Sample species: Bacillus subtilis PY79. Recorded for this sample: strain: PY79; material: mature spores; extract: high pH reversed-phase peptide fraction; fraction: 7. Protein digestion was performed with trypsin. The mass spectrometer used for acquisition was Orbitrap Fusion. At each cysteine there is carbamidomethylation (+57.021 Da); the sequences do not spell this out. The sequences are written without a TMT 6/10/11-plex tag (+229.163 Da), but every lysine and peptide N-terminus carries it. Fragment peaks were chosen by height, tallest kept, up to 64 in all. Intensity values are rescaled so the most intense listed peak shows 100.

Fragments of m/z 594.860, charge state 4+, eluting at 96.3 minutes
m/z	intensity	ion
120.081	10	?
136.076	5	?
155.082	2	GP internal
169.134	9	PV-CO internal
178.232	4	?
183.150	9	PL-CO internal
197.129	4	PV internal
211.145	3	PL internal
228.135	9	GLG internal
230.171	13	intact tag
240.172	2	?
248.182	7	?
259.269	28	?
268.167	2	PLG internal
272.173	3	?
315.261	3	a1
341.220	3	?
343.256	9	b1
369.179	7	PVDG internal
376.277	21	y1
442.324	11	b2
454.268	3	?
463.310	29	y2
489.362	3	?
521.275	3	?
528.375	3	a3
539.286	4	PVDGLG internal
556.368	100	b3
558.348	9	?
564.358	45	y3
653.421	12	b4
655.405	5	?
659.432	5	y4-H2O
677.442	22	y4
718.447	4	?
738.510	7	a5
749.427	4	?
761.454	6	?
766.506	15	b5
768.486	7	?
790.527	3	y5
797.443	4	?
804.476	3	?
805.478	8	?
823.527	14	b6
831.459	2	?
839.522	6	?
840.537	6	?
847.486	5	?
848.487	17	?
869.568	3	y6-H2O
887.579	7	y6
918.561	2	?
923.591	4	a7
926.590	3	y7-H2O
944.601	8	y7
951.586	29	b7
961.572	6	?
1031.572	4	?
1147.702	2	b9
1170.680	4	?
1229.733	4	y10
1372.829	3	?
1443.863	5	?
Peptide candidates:
* IVNPLGQPVDGLGPILTSK (confidence 0.99)
Mods: only the fixed ones | Theoretical neutral mass: 2375.4194 Da | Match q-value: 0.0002 | Measured neutral mass: 2375.411 Da | Order not fixed by the main ion series: P8-V9, D10-L12